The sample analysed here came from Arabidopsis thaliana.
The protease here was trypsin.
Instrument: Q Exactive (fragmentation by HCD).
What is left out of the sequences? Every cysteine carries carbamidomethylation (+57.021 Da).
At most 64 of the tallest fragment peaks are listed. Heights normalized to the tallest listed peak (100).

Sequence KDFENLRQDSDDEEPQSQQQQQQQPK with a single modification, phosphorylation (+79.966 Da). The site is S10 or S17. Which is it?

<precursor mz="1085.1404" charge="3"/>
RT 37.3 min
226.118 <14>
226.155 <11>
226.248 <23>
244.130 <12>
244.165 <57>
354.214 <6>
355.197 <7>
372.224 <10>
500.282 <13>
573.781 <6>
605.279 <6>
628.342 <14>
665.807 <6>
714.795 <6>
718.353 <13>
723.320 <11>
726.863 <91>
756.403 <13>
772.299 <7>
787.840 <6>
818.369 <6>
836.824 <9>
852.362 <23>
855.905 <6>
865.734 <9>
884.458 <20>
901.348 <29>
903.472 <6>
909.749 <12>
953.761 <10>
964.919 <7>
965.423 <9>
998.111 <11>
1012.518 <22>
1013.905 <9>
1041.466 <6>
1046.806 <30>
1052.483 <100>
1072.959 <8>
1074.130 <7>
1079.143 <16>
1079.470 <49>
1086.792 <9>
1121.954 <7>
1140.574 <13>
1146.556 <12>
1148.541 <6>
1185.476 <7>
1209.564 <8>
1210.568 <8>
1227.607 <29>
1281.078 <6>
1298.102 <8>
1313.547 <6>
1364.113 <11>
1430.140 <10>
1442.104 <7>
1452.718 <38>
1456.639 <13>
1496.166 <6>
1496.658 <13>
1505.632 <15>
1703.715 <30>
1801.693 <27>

ion(s): y12++ at 726.863, b14++ at 901.348 and y12+ at 1452.718 | fits: S10 | does not fit: S17. Position of the modification: S10. Written out: KDFENLRQDS[Phospho]DDEEPQSQQQQQQQPK.

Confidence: 99%
Matched peaks:
226.118	b2-H2O+
226.155	y2-H2O+
244.130	b2+
244.165	y2+
354.214	y3-H2O+
355.197	y3-NH3+
372.224	y3+
500.282	y4+
573.781	b9++
628.342	y5+
665.807	b11-H3PO4++
714.795	b11++
718.353	y12-NH3++
723.320	b12-H3PO4++
726.863	y12++
756.403	y6+
772.299	b12++
787.840	b13-H3PO4++
836.824	b13++
852.362	b14-H3PO4++
855.905	y14++
884.458	y7+
901.348	b14++
903.472	b7+
964.919	b16-H3PO4++
965.423	b16-H3PO4++ M+1
1012.518	y8+
1013.905	b16++
1052.483	precursor-H3PO4+++
1079.143	precursor-H2O+++
1079.470	precursor-NH3+++
1140.574	y9+
1146.556	b9+
1185.476	b19++
1227.607	y10+
1313.547	b10+
1452.718	y12+
1456.639	b24-H3PO4++
1505.632	b24++
1703.715	b14-H3PO4+
1801.693	b14+